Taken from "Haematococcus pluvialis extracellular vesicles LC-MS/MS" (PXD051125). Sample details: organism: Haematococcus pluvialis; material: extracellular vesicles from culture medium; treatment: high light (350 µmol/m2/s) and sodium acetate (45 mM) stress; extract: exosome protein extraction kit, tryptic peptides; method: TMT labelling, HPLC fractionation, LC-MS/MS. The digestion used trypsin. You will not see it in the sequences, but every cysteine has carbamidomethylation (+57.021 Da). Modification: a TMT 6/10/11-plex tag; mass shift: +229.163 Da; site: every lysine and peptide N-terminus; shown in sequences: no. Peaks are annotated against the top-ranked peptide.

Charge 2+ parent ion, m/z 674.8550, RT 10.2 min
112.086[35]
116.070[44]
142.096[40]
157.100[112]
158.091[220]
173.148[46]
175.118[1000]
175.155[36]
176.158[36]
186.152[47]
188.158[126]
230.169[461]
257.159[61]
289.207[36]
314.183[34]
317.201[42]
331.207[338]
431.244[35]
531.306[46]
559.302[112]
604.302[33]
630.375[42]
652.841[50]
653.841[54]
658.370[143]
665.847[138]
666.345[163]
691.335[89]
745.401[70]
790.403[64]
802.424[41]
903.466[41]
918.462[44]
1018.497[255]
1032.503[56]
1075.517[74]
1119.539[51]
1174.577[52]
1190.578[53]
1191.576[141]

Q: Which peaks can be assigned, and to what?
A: 175.118 is y1 +R; 331.207 is y3 +GV; 604.302 is y6 +GTD; 691.335 is y7 +S; 790.403 is y8 +V; 918.462 is y9 +Q; 1032.503 is y10 +N; 317.201 is b1 +S; 431.244 is b2 +N; 559.302 is b3 +Q; 658.370 is b4 +V; 745.401 is b5 +S; 802.424 is b6 +G; 903.466 is b7 +T; 1018.497 is b8 +D; 1075.517 is b9 +G; 1174.577 is b10 +V; 158.091 is y1-NH3; 257.159 is y2-NH3; 314.183 is y3-NH3; 289.207 is a1; 531.306 is a3; 630.375 is a4; 665.847 is prec-H2O^2; 666.345 is prec-NH3^2; 112.086 is imm. R-NH3; 230.169 is tag ion

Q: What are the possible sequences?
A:
1. SNQVSGTDGVR (0.99)

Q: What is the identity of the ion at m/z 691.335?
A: The identity of the m/z 691.335 peak is y7: the last 7 residues (SGTDGVR), charge 1+.